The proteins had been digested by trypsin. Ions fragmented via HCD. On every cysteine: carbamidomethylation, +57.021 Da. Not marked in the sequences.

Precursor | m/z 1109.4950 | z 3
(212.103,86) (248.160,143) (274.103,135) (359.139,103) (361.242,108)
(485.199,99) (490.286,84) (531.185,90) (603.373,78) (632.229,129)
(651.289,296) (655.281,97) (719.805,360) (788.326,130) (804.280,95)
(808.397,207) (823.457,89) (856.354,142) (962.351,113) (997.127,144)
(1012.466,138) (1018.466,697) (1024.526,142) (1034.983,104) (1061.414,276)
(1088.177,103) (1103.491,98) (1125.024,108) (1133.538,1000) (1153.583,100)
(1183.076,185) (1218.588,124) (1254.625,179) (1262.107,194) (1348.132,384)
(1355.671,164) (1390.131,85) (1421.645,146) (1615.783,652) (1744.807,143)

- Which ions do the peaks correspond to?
  212.103 internal PN
248.160 y2
274.103 b3
359.139 internal PNM[+15.9949]
361.242 y3
485.199 b5
490.286 y4
531.185 internal PNM[+15.9949]GD
603.373 y5
632.229 b6
651.289 internal PTHWE
804.280 b8
808.397 y14++
823.457 y7
856.354 b16++
962.351 b10
1018.466 y27+++
1024.526 y9
1061.414 b11
1103.491 p-H2O+++
1125.024 y19-NH3++
1133.538 y19++
1153.583 y10
1183.076 y20++
1218.588 y21++
1254.625 y11
1262.107 y22++
1348.132 y24++
1355.671 y12
1421.645 y25++
1615.783 y14
1744.807 y15

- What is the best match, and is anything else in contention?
  TGDPNM[+15.9949]GDSAVPTHWEPYTTENSGYLEITK
Probability correct: 99%